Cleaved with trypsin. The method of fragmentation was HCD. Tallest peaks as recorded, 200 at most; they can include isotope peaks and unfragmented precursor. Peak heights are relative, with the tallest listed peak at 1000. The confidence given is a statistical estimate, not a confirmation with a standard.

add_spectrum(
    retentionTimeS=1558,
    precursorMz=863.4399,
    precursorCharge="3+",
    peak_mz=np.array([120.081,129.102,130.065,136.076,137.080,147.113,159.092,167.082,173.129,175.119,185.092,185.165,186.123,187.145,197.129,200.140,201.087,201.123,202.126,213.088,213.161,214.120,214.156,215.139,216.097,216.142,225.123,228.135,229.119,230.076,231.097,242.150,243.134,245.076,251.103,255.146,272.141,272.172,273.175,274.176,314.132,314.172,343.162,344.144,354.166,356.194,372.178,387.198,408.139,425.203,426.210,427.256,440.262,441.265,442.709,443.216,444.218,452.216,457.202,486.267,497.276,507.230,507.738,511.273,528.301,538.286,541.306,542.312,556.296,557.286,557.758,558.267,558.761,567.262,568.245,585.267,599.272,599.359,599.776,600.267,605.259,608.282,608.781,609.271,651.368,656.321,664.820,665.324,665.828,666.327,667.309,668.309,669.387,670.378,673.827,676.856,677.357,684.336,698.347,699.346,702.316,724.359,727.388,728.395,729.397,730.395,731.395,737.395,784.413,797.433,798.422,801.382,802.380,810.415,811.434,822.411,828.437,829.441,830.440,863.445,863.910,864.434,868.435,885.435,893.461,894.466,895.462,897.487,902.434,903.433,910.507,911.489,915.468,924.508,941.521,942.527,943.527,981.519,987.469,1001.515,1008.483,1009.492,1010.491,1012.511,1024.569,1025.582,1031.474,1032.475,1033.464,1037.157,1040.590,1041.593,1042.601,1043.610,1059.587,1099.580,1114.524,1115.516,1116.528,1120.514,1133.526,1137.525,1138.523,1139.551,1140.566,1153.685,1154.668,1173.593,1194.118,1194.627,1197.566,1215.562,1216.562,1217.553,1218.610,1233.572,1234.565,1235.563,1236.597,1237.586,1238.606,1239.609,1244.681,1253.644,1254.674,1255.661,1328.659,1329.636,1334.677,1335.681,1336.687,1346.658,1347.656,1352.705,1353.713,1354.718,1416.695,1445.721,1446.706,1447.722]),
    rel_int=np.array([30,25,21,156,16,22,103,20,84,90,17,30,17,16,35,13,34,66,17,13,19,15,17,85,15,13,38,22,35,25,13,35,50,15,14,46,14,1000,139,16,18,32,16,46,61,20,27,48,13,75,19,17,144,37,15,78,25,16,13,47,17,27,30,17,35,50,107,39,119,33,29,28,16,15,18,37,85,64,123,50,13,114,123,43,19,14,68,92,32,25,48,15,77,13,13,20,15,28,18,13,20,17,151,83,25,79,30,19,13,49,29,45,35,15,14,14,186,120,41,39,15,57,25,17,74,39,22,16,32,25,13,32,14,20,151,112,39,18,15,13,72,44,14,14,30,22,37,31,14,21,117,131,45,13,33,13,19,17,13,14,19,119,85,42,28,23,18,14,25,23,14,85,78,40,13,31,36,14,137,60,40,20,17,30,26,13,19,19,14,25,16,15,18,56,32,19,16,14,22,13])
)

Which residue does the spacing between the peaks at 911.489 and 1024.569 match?
The residue matching the gap of 113.080 is leucine or isoleucine (L/I), residue mass 113.084.

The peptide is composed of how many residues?
Residue count: 22.

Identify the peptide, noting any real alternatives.
ELEALIQNLDNVVEDYMLVDPR
Match probability: 99%

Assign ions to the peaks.
  272.172 y(2)
  136.076 imm(Y)
  273.175 y(2) M+1
  1236.597 y(10)
  556.296 b(5)
  1137.525 y(9)
  175.119 y(1)
  215.139 a(2)
  1138.523 y(9) M+1
  730.395 y(6)
  443.216 b(4)
  669.387 b(6)
  425.203 b(4)-18
  893.461 y(7)
  1008.483 y(8)
  599.359 y(5)
  354.166 b(3)-18
  1352.705 b(12)
  538.286 b(5)-18
  243.134 b(2)
  797.433 b(7)
  387.198 y(3)
  486.267 y(4)
  344.144 VED internal
  255.146 y(2)-17
  1009.492 y(8) M+1
  894.466 y(7) M+1
  225.123 b(2)-18
  528.301 a(5)
  229.119 LD internal
  242.150 IQ internal
  201.087 EA internal
  1353.713 b(12) M+1
  911.489 b(8)
  314.172 LEA internal
  1024.569 b(9)
  731.395 y(6) M+1
  185.165 LV-28 internal
  1253.644 b(11)
  372.178 b(3)
  1335.681 y(11)
  444.218 b(4) M+1
  230.076 DN internal
  228.135 NL internal
  895.462 y(7) M+2
  356.194 IQN internal
  213.161 LV internal
  426.210 b(4)-18 M+1
  1354.718 b(12) M+2
  651.368 b(6)-18
  185.092 DP-28 internal
  186.123 NV-28 internal
  214.156 IQ-28 internal
  427.256 LEAL internal
  274.176 y(2) M+2
  137.080 imm(Y) M+1
  1336.687 y(11) M+1
  343.162 NLD internal
  245.076 ED internal
  214.120 NV internal
  1120.514 y(9)-17
  1173.593 y(20)^2
  1334.677 b(12)-18
  1010.491 y(8) M+2
  457.202 NLDN internal
  408.139 EDY internal
  200.140 NL-28 internal
  216.142 a(2) M+1
  213.088 DP internal
Likely also present: SIPPYNTEVTETTIVITWTPAPR (3+, m/z 862.79): b(2) 201.123, y(4) 440.262, y(6) 727.388, y(7) 828.437, y(8) 941.521, y(9) 1040.590